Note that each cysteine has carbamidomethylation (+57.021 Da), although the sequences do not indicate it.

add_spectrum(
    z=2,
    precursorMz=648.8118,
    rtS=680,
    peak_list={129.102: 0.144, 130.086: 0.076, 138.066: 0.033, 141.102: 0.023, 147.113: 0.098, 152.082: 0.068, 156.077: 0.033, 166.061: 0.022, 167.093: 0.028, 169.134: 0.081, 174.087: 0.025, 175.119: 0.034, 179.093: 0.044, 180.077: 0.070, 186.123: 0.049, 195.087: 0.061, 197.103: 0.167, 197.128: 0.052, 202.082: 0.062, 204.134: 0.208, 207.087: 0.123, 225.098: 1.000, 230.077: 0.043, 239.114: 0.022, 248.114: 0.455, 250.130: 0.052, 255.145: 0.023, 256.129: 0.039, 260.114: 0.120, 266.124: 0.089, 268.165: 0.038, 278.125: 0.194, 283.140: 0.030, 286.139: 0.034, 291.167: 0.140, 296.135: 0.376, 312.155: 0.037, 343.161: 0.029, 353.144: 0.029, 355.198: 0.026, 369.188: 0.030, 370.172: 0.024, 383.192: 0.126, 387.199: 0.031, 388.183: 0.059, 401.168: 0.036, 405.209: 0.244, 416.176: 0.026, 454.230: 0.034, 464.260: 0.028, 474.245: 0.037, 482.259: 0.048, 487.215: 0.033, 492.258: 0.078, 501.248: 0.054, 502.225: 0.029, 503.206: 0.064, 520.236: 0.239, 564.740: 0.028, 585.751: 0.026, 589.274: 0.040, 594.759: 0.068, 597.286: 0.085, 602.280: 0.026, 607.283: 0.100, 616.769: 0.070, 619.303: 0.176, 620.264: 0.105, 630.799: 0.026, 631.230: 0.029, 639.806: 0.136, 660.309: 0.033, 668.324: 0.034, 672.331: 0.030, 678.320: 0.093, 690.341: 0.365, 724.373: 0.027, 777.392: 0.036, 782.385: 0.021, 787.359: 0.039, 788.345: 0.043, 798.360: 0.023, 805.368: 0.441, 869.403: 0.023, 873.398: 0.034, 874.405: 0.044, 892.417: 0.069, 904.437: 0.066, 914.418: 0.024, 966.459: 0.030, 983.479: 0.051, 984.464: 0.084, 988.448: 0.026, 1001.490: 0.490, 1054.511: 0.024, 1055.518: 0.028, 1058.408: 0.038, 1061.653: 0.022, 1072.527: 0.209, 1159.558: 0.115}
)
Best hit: HSAPVN[Deamidated]AVDNSGK
ID confidence: very high, 99%
Could also be: none in contention
Elemental formula: C53H85N17O21
Theoretical neutral mass: 1295.6106 Da
Precursor error: -1.2 ppm
Intensity explained: 78%
Source protein: Serine/threonine-protein phosphatase 6 regulatory ankyrin repeat subunit B (ANKRD44, Q8N8A2)
Location: 861-873
Protein's organism: Homo sapiens
Neutral mass: 1295.609 Da
Matched peaks: 129.102 -> y1-H2O, 130.086 -> y1-NH3, 147.113 -> y1, 169.134 -> PV-CO internal, 174.087 -> NS-CO internal, 186.123 -> y2-H2O, 197.103 -> a2, 197.128 -> PV internal, 202.082 -> NS internal, 204.134 -> y2, 207.087 -> b2-H2O, 225.098 -> b2, 230.077 -> DN internal, 256.129 -> SAP internal, 268.165 -> APV internal, 278.125 -> b3-H2O, 286.139 -> VN[Deamidated]A internal, 291.167 -> y3, 296.135 -> b3, 312.155 -> PVN[Deamidated] internal, 355.198 -> SAPV internal, 383.192 -> APVN[Deamidated] internal, 387.199 -> y4-H2O, 388.183 -> y4-NH3, 401.168 -> N[Deamidated]AVD internal, 405.209 -> y4, 416.176 -> VDNS internal, 464.260 -> a5, 474.245 -> b5-H2O, 482.259 -> PVN[Deamidated]AV internal, 492.258 -> b5, 501.248 -> y10++, 502.225 -> y5-H2O, 503.206 -> y5-NH3, 520.236 -> y5, 589.274 -> b6-H2O, 597.286 -> PVN[Deamidated]AVD internal, 602.280 -> y6-NH3, 607.283 -> b6, 619.303 -> y6, 639.806 -> parent-H2O++, 660.309 -> b7-H2O, 672.331 -> y7-H2O, 678.320 -> b7, 690.341 -> y7, 777.392 -> b8, 787.359 -> y8-H2O, 788.345 -> y8-NH3, 805.368 -> y8, 874.405 -> b9-H2O, 892.417 -> b9, 904.437 -> y9, 983.479 -> y10-H2O, 984.464 -> y10-NH3, 988.448 -> b10-H2O, 1001.490 -> y10, 1054.511 -> y11-H2O, 1055.518 -> y11-H2O 13C, 1072.527 -> y11, 1159.558 -> y12

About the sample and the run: Species sampled: Homo sapiens. Recorded for this sample: clinical group: histologically normal; time: adult; material: CD4+ T cells; extract: basic reversed-phase peptide fractionation; method: basic reversed-phase fractionation, LTQ Orbitrap Elite; fraction: 03. Protein cleavage by trypsin. For these spectra the fragmentation method was HCD.